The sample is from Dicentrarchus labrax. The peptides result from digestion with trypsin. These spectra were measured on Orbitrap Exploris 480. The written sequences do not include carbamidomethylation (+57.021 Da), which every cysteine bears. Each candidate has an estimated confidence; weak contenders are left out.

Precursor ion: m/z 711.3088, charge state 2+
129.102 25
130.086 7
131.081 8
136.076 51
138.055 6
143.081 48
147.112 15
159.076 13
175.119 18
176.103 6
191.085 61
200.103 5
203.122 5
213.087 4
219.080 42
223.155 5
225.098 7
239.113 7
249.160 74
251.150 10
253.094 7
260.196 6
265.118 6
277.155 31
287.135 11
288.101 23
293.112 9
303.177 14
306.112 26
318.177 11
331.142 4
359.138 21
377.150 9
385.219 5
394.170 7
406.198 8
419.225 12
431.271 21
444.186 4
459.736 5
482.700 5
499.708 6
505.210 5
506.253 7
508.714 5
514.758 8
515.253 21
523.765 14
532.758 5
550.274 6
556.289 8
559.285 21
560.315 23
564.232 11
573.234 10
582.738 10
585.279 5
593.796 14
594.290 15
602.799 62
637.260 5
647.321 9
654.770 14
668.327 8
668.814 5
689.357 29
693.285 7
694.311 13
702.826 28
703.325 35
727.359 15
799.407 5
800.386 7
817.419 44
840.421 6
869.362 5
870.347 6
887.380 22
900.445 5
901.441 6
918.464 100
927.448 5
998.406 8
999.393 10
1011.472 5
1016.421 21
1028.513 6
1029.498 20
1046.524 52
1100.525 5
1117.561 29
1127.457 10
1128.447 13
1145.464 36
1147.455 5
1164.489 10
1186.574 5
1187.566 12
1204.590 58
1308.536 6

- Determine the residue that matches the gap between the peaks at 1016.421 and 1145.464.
  The interval measures 129.043 and matches glutamate (E), residue mass 129.043.

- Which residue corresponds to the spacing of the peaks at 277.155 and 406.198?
  The interval measures 129.043 and matches glutamate (E), residue mass 129.043.

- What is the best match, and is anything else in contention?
  LYEECGNHTGNK [firm, 99%]

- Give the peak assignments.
  129.102  y1-H2O
130.086  y1-NH3
136.076  immonium Y
147.112  y1
249.160  a2
277.155  b2
318.177  y3
406.198  b3
419.225  y4
499.708  y9-H2O++
508.714  y9++
556.289  y5
564.232  y10-H2O++
573.234  y10++
654.770  y11++
869.362  y8-H2O
870.347  y8-NH3
887.380  y8
998.406  y9-H2O
999.393  y9-NH3
1016.421  y9
1127.457  y10-H2O
1128.447  y10-NH3
1145.464  y10
1308.536  y11

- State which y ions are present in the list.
  y1, y3, y4, y5, y8, y9, y10 and y11.

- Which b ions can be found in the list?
  b2 and b3.